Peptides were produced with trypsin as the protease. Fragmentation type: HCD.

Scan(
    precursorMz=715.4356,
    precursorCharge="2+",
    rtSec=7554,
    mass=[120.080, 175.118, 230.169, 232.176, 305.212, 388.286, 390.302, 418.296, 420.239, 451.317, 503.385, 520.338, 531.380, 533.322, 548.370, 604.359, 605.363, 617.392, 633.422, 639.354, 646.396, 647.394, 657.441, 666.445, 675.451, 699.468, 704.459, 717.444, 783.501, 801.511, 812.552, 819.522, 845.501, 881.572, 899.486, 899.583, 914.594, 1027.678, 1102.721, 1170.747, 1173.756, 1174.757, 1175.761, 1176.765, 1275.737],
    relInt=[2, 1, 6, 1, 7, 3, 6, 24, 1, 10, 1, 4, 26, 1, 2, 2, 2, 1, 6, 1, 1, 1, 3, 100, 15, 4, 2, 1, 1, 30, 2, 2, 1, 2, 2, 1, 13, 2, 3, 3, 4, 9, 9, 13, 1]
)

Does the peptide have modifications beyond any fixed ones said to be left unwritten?
Yes, list a TMTpro tag on the N-terminus, phosphorylation on S6 and a TMTpro tag on K7.

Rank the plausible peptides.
{"[+304.2071]-ILPALS[+79.9663]K[+304.2071]": "90%", "[+304.2071]-LLPAIS[+79.9663]K[+304.2071]": "5%"}

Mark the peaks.
305.212 -> intact tag, 390.302 -> a1, 418.296 -> b1, 451.317 -> y1, 503.385 -> a2, 520.338 -> y2-H3PO4, 531.380 -> b2, 633.422 -> y3-H3PO4, 666.445 -> precursor-H3PO4(2+), 699.468 -> b4, 704.459 -> y4-H3PO4, 801.511 -> y5-H3PO4, 812.552 -> b5, 881.572 -> b6-H3PO4, 899.486 -> y5, 914.594 -> y6-H3PO4

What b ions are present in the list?
b1, b2, b4 and b5.

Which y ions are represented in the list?
y1 and y5.

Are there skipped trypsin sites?
It has none.

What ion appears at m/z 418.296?
m/z 418.296, ion b1, the first residue (I), charge 1+.